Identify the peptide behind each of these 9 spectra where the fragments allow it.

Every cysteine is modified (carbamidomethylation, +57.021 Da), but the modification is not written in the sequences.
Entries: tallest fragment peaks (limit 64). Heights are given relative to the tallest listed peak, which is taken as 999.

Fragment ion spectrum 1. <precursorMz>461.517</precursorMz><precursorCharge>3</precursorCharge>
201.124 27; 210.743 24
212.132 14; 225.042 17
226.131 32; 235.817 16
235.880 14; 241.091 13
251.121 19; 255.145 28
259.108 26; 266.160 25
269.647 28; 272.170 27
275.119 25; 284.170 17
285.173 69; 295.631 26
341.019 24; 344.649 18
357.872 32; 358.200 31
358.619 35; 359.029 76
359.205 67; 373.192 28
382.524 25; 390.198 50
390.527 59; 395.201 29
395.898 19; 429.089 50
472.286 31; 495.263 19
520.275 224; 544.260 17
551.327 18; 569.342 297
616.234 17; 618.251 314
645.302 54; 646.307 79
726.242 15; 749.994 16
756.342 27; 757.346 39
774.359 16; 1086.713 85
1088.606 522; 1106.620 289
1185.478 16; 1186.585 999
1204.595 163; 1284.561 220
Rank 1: S(ph)RS(ph)RS(ph)PLSPR, probability 0.90
PTMs: phosphorylation on S1, phosphorylation on S3 and phosphorylation on S5; Order not shown by the fragments: S1-S5, P9-R10
Peak labels:
- 569.342: y5
- 285.173: y5(2+)
- 359.205: y3
- 358.619: b5-H3PO4(2+)
- 226.131: b2-H3PO4
- 472.286: y4
- 255.145: y2-NH3
- 272.170: y2
- 275.119: b4-H3PO4(2+)
- 551.327: y5-H2O

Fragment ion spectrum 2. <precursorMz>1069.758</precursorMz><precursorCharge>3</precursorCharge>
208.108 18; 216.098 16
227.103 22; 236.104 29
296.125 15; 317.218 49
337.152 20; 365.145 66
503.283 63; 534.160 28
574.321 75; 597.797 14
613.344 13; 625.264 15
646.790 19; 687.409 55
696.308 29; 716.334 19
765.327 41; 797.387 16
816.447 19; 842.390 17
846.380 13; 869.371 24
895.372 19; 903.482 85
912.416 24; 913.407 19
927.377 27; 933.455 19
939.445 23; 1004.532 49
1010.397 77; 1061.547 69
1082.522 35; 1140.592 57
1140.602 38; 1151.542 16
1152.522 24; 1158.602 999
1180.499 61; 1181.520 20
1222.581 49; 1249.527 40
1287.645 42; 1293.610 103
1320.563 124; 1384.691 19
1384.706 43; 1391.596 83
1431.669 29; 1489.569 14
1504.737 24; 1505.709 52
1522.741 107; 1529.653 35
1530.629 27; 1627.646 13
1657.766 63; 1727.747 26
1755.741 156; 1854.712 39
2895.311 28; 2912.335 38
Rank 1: AGSLAGRS(ph)DDGLS(ph)AAS(ph)S(ph)PEPGTSELAGEGLK, probability 0.95
PTMs: phosphorylation on S8, phosphorylation on S13, phosphorylation on S16 and phosphorylation on S17; Order not shown by the fragments: A1-S3, L4-R7, S8-D9, G11-L12, S13-A15, G27-E28, G29-K31
Peak labels:
- 1158.602: y12
- 1320.563: b14-H3PO4
- 903.482: y9
- 1391.596: b15-H3PO4
- 1010.397: b10
- 574.321: y6
- 1061.547: y11
- 503.283: y5
- 1180.499: b12
- 1140.592: y12-H2O
- 687.409: y7
- 1004.532: y10
- 317.218: y3
- 1287.645: y13
- 1249.527: b13-H3PO4
- 1082.522: b12-H3PO4
- 696.308: b15-H3PO4(2+)
- 912.416: b10-H3PO4
- 227.103: internal-PE
- 1384.691: y14
- 816.447: y8
- 895.372: b9
- 797.387: b9-H3PO4
- 216.098: b3
- 625.264: b13-H3PO4(2+)
- 1489.569: b15
- 846.380: y17-H3PO4(2+)
- 613.344: b7

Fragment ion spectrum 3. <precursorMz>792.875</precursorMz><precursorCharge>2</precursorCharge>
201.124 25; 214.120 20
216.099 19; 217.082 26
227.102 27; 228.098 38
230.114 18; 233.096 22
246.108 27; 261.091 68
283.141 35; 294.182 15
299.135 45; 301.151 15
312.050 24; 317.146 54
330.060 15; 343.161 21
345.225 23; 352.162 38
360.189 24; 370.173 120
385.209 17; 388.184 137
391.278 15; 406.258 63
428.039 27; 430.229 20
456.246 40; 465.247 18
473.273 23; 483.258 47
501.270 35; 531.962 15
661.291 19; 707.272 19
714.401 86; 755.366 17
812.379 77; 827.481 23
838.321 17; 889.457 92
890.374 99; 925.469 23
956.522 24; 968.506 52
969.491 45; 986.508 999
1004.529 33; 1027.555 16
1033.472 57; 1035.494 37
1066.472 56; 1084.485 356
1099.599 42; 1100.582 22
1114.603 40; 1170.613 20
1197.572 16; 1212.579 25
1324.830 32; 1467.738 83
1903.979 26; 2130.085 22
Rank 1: SSAAALPPGSYAS(ph)LGR, probability 0.60; or SSAAALPPGS(ph)YASLGR, probability 0.25
Too few site-determining ions to place the modification firmly.
Peak labels, taking the likeliest candidate:
- 986.508: y10-H3PO4
- 1084.485: y10
- 388.184: b5
- 370.173: b5-H2O
- 890.374: y8
- 889.457: y9-H3PO4
- 1066.472: y10-H2O
- 317.146: b4
- 483.258: b6-H2O
- 299.135: b4-H2O
- 1099.599: y11-H3PO4
- 228.098: b3-H2O
- 501.270: b6
- 246.108: b3
- 360.189: a5
- 345.225: y3
- 473.273: a6
- 214.120: internal-AAA
- 230.114: internal-SAA
- 1197.572: y11
- 301.151: internal-SAAA

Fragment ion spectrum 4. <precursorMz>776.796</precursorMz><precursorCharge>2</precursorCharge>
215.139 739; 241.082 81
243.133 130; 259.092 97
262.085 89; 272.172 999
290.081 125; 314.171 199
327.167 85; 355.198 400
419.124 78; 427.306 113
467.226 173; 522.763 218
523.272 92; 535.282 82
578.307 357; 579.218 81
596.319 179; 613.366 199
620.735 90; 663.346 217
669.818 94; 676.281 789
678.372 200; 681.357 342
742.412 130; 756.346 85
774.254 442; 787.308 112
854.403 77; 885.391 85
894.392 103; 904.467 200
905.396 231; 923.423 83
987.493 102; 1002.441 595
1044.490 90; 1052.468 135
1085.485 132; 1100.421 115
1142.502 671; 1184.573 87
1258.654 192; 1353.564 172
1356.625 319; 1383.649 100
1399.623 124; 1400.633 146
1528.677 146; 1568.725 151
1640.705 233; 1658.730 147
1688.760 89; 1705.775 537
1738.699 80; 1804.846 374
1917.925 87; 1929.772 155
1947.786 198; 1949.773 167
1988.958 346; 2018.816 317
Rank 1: TLGT(ph)PTQPGS(ph)T(ph)PR, probability 0.98
PTMs: phosphorylation on T4, phosphorylation on S10 and phosphorylation on T11; Order not shown by the fragments: T1-L2, G3-Q7, P8-S10, P12-R13
Peak labels:
- 272.172: y2
- 676.281: y6-H3PO4
- 215.139: b2
- 1002.441: b10-H3PO4
- 774.254: y6
- 355.198: b4-H3PO4
- 681.357: b7-H3PO4
- 905.396: y8-H3PO4
- 1353.564: y12-H3PO4
- 1100.421: b10
- 620.735: y11-H3PO4(2+)
- 327.167: internal-PTQ
- 579.218: y5-H3PO4

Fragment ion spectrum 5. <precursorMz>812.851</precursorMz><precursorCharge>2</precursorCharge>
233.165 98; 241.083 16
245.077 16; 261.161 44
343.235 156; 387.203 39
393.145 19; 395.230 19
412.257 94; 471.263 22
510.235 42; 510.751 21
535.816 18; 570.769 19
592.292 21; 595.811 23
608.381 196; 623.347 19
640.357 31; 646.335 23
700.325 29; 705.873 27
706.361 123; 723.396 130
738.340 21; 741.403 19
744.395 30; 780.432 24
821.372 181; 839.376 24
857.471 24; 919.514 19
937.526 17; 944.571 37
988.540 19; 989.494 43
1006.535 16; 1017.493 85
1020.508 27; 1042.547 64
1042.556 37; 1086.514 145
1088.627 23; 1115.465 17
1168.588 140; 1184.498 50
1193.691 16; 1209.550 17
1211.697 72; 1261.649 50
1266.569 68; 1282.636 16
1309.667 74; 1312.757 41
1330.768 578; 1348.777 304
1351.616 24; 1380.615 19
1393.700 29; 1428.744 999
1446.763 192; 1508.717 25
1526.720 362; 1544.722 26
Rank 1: FIGS(ph)PRT(ph)PVS(ph)PVK, probability 0.98
PTMs: phosphorylation on S4, phosphorylation on T7 and phosphorylation on S10; Order not shown by the fragments: F1-I2, G3-S4, P5-R6, P8-V9, P11-K13
Peak labels:
- 608.381: y6-H3PO4
- 821.372: b7-H3PO4
- 343.235: y3
- 706.361: y6
- 233.165: a2
- 412.257: y4-H3PO4
- 1017.493: b9-H3PO4
- 1266.569: y11-H3PO4
- 1042.547: y9-H3PO4
- 1184.498: b10-H3PO4
- 261.161: b2
- 510.235: y4
- 387.203: b4-H3PO4
- 640.357: b6-H3PO4
- 738.340: b6
- 1380.615: b12-H3PO4
- 570.769: y9(2+)
- 1115.465: b9
- 1209.550: y10-H3PO4

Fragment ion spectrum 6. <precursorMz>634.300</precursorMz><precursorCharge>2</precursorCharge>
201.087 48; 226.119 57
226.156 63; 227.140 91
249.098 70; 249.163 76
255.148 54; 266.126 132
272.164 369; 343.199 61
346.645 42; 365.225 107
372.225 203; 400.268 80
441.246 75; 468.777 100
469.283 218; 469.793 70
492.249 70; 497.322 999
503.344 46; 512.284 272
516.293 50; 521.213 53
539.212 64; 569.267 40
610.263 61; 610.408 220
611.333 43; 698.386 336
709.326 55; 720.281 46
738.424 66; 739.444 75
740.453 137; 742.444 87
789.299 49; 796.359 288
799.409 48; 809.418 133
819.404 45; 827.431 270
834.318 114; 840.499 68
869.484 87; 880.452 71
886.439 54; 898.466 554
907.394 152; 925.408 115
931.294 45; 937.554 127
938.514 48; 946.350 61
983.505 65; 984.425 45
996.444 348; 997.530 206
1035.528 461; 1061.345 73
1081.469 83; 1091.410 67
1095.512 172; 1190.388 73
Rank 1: TAVAESVAS(ph)PQK, probability 0.99
PTMs: phosphorylation on S9; Order not shown by the fragments: T1-A2, A8-S9, P10-K12
Peak labels:
- 898.466: y9-H3PO4
- 272.164: b3
- 996.444: y9
- 698.386: y7-H3PO4
- 796.359: y7
- 512.284: y5-H3PO4
- 827.431: y8-H3PO4
- 997.530: y10-H3PO4
- 372.225: y3
- 1095.512: y10
- 907.394: y8-H2O
- 925.408: y8
- 441.246: y4-H3PO4
- 343.199: b4
- 610.263: y5
- 226.119: internal-PQ
- 709.326: y6
- 521.213: y4-H2O
- 201.087: internal-AE

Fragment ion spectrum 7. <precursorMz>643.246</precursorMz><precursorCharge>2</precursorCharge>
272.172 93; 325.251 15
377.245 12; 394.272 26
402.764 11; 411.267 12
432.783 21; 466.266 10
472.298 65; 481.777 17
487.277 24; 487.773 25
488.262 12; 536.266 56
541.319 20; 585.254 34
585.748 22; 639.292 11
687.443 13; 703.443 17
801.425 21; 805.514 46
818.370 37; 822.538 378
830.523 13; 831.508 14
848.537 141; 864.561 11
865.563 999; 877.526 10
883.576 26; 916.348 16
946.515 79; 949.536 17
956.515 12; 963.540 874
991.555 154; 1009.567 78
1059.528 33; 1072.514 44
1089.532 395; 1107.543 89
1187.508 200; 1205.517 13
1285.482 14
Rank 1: RS(ph)RS(ph)LSS(ph)PR, probability 0.40; or RS(ph)RSLS(ph)S(ph)PR, probability 0.05
Too few site-determining ions to place the modification firmly.
Peak labels, taking the likeliest candidate:
- 272.172: y2
- 541.319: y5-H3PO4
- 916.348: b7-H3PO4
- 1285.482: precursor
- 639.292: y5

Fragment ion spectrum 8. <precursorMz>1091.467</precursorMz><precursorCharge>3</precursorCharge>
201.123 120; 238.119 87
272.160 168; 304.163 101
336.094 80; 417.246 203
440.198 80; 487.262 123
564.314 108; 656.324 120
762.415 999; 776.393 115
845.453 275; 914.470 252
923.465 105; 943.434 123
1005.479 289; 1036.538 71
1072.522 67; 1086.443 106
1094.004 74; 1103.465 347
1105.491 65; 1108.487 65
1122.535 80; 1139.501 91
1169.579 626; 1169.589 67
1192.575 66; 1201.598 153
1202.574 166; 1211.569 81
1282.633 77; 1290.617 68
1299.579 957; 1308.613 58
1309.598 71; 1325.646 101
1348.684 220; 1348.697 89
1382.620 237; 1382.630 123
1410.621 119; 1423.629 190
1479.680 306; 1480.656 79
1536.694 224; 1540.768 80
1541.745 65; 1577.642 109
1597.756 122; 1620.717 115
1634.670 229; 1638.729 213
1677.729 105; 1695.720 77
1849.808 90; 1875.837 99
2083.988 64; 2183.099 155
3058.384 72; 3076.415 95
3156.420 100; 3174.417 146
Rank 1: VSGTLDT(ph)PEKTVDSQGPT(ph)PVCT(ph)PTFLER, probability 0.50; or VS(ph)GTLDTPEKTVDSQGPT(ph)PVCT(ph)PTFLER, probability 0.20; or VSGT(ph)LDTPEKTVDSQGPT(ph)PVCT(ph)PTFLER, probability 0.15
Too few site-determining ions to place the modification firmly.
Peak labels, taking the likeliest candidate:
- 762.415: y6
- 1299.579: y10
- 1103.465: y8
- 1479.680: y12-H3PO4
- 1005.479: y8-H3PO4
- 845.453: y7-H3PO4
- 1382.620: y11-H3PO4
- 1634.670: y13
- 1536.694: y13-H3PO4
- 1638.729: b15
- 417.246: y3
- 1423.629: b13
- 272.160: internal-GTL
- 1201.598: y10-H3PO4
- 943.434: y7
- 1597.756: b16-H3PO4
- 201.123: internal-TV
- 656.324: b7-H3PO4
- 1620.717: b15-H2O
- 1577.642: y12
- 564.314: y4
- 1086.443: y8-NH3
- 1677.729: b16-H2O
- 1325.646: b13-H3PO4
- 304.163: y2
- 1875.837: b18-H3PO4
- 1540.768: b15-H3PO4
- 336.094: internal-GPT(ph)
- 1695.720: b16
- 1290.617: b12-H2O
- 1108.487: b10
- 1308.613: b12

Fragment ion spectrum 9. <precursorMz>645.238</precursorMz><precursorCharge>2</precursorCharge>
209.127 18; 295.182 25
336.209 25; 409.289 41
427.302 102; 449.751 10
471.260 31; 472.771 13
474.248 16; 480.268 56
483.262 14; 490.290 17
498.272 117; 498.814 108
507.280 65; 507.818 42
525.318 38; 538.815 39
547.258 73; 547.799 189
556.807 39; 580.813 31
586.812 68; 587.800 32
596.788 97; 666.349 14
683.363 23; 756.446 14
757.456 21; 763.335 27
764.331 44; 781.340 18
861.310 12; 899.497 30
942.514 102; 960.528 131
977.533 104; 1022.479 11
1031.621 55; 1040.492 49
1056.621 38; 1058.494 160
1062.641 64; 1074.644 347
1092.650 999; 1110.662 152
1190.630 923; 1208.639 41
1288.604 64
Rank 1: no peptide assigned

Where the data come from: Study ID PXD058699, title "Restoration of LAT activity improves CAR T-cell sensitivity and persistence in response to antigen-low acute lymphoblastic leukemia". Species sampled: Homo sapiens. Enzyme: trypsin. Recorded on Q Exactive HF-X. Processing: isotope clusters collapsed and converted to charge 1; other peaks left as measured.